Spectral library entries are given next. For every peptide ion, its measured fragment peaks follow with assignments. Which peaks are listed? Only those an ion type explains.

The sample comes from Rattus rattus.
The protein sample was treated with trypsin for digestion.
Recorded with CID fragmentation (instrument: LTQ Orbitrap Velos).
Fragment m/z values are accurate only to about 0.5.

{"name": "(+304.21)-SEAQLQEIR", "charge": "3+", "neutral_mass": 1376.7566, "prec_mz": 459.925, "mz": [175.1, 273.4, 288.2, 296.8, 329.9, 360.9, 392.3, 393.9, 417.4, 429.5, 481.4, 521.3, 522.4, 528.3, 545.4, 546.3, 592.3, 602.4, 641.4, 658.4, 659.4, 702.4, 720.4, 721.4, 786.5, 833.5], "abundance": [0.068, 0.057, 0.171, 0.183, 0.177, 0.205, 0.055, 0.104, 0.892, 0.080, 0.073, 0.410, 0.057, 0.047, 1.000, 0.265, 0.195, 0.094, 0.029, 0.446, 0.136, 0.030, 0.490, 0.119, 0.062, 0.052], "assignment": ["y1", "y4 2+", "y2", "b3 2+", "y5 2+", "b4 2+", "b1", "y6 2+", "b5 2+ or y3", "y7 2+", "b6 2+", "b2", "b2 13C", "y4-NH3", "y4", "y4 13C", "b3", "b8 2+", "y5-NH3", "y5", "y5 13C", "b4-H2O", "b4", "b4 13C", "y6", "b5"]}
Reliability: secure

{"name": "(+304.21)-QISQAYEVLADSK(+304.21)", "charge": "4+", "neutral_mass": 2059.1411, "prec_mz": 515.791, "mz": [269.8, 327.3, 433.3, 451.4, 538.4, 539.4, 546.4, 562.9, 603.5, 606.0, 612.5, 615.1, 633.5, 635.4, 641.6, 650.3, 653.4, 654.4, 669.1, 704.7, 714.6, 724.5, 758.2, 814.7, 832.6], "abundance": [0.148, 0.174, 0.915, 0.762, 0.469, 0.132, 0.620, 0.521, 0.146, 0.214, 1.000, 0.548, 0.188, 0.197, 0.220, 0.193, 0.755, 0.132, 0.624, 0.320, 0.445, 0.267, 0.355, 0.238, 0.172], "assignment": ["y2 2+", "y3 2+", "b1", "y1", "y2", "y2 13C", "b2", "b7 2+", "b8-H2O 2+", "y8-H2O 2+", "b8 2+", "y8 2+", "b3", "y3-H2O", "y9-H2O 2+", "y9 2+", "y3", "y3 13C", "b9 2+", "b10 2+", "y10 2+", "y4", "y11 2+", "y12 2+", "b5"]}
Reliability: secure

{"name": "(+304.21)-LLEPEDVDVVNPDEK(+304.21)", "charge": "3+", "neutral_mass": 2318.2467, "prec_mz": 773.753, "mz": [418.4, 451.4, 531.4, 562.4, 580.4, 608.6, 657.8, 660.5, 661.5, 707.6, 792.6, 793.5, 906.5, 907.5, 1001.6, 1215.6, 1216.8], "abundance": [0.099, 0.280, 0.192, 0.100, 0.133, 0.090, 0.091, 0.526, 0.177, 0.094, 1.000, 0.326, 0.339, 0.162, 0.100, 0.247, 0.121], "assignment": ["b1", "y1", "b2", "y2-H2O", "y2", "b8 2+", "b9 2+", "b3", "b3 13C", "b10 2+", "y4", "y4 13C", "y5", "y5 13C", "b6", "b8", "b8 13C"]}
Reliability: secure

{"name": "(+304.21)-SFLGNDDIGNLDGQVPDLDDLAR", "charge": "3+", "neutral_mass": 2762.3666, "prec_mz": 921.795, "mz": [359.3, 392.4, 457.3, 474.3, 539.3, 652.4, 702.5, 703.5, 896.6, 897.6, 925.9, 938.7, 1013.6, 1053.5, 1054.6, 1166.6, 1167.6, 1198.6, 1223.8, 1260.1, 1337.8, 1338.7, 1451.0, 1565.9, 1850.2, 1851.0], "abundance": [0.240, 0.090, 0.085, 0.247, 0.108, 0.245, 1.000, 0.428, 0.113, 0.120, 0.403, 0.176, 0.485, 0.288, 0.170, 0.472, 0.229, 0.078, 0.122, 0.119, 0.151, 0.158, 0.085, 0.099, 0.082, 0.091], "assignment": ["y3", "b1", "y4-NH3", "y4", "b2", "b3", "y6", "y6 13C", "y8-H2O", "y8-NH3", "b15 2+", "b6", "y9", "b7", "b7 13C", "b8", "b8 13C", "y11", "b9", "b21 2+", "b10", "b10 13C", "b11", "b12", "b15", "b15 13C"]}
Reliability: secure

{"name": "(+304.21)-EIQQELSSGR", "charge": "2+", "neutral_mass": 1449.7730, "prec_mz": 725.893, "mz": [406.3, 434.3, 435.3, 519.3, 520.4, 547.4, 648.5, 675.5, 676.5, 759.5, 776.4, 777.6, 803.6, 886.5, 887.5, 888.5, 904.6, 905.6, 932.6, 933.5, 1017.6, 1018.6, 1045.7, 1132.7], "abundance": [0.181, 0.934, 0.094, 0.519, 0.115, 0.321, 0.214, 0.338, 0.072, 0.136, 0.338, 0.077, 0.169, 0.181, 0.257, 0.097, 0.587, 0.232, 0.376, 0.128, 1.000, 0.486, 0.157, 0.076], "assignment": ["y4 or a1", "b1", "b1 13C", "y5", "y5 13C", "b2", "y6", "b3", "b3 13C", "y7-NH3", "y7", "y7 13C", "b4", "y8-H2O", "y8-NH3", "y8-NH3 13C", "y8", "y8 13C", "b5", "b5 13C", "y9", "y9 13C", "b6", "b7"]}
Reliability: secure

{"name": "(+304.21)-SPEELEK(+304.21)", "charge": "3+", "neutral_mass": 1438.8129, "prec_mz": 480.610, "mz": [290.8, 347.4, 374.3, 392.4, 402.9, 412.0, 430.9, 451.4, 452.4, 486.5, 495.4, 515.9, 524.9, 562.4, 580.4, 581.4, 618.4, 693.5, 747.4, 748.5, 860.6, 861.6], "abundance": [0.054, 0.165, 0.284, 0.265, 0.049, 0.046, 0.425, 1.000, 0.124, 0.055, 0.315, 0.045, 0.099, 0.088, 0.659, 0.116, 0.130, 0.070, 0.606, 0.139, 0.125, 0.041], "assignment": ["y2 2+", "y3 2+", "b4 2+", "b1", "y4-H2O 2+", "y4 2+", "b5 2+", "y1", "y1 13C", "b6-H2O 2+", "b6 2+", "y6-H2O 2+", "y6 2+", "y2-H2O", "y2", "y2 13C", "b3", "y3", "b4", "b4 13C", "b5", "b5 13C"]}
Reliability: probable
Other possibilities: (+304.21)-SPEEIEK(+304.21) (outside chance)